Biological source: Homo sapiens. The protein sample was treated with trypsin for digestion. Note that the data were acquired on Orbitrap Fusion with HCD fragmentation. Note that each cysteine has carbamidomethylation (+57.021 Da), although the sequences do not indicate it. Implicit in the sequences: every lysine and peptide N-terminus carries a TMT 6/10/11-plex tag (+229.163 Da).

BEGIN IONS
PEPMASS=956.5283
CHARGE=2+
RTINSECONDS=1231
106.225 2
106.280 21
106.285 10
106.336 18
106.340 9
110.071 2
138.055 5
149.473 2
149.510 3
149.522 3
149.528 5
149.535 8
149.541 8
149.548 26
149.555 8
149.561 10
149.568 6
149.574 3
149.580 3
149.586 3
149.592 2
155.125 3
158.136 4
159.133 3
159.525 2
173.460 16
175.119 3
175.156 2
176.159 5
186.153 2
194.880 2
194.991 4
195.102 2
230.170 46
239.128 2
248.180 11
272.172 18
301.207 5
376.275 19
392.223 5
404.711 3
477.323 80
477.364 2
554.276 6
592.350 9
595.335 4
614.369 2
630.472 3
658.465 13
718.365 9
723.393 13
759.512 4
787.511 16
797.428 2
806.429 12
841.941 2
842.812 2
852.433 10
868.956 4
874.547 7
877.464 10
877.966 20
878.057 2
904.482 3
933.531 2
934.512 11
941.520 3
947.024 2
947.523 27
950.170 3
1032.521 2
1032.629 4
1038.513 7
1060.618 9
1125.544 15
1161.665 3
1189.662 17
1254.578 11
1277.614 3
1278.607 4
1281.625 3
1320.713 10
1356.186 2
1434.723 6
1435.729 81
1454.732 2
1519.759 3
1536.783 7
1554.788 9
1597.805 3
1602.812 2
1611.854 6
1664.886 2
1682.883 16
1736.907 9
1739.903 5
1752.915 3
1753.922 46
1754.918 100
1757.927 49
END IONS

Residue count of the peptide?
Peptide length = 10 residues.

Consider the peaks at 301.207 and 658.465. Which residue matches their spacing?
Measured gap 357.258 versus residue mass 357.258: a match to lysine (K) with a TMT 6/10/11-plex tag.

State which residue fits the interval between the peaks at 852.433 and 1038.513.
The gap equals 186.080 and corresponds to tryptophan (W), which has a residue mass of 186.079.

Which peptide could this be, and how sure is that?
{"AKESWEMDTK": 0.99}

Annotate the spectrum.
mz,ion
376.275,y1
477.323,y2
592.350,y3
723.393,y4
852.433,y5
1038.513,y6
1125.544,y7
1254.578,y8
1611.854,y9
806.429,y9++
301.207,b1
658.465,b2
787.511,b3
874.547,b4
1060.618,b5
1189.662,b6
595.335,b6++
1320.713,b7
1435.729,b8
718.365,b8++
1536.783,b9
554.276,y7-H2O++
797.428,y9-H2O++
1519.759,b9-NH3
630.472,a2
759.512,a3
1032.629,a5
1161.665,a6
947.523,parent-H2O++
230.170,tag ion

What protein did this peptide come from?
Peptidyl-prolyl cis-trans isomerase FKBP5 (FKBP5, Q13451), residues 253 to 262.

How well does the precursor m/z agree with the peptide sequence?
The error is +2.1 ppm relative to the theoretical m/z of 956.5263.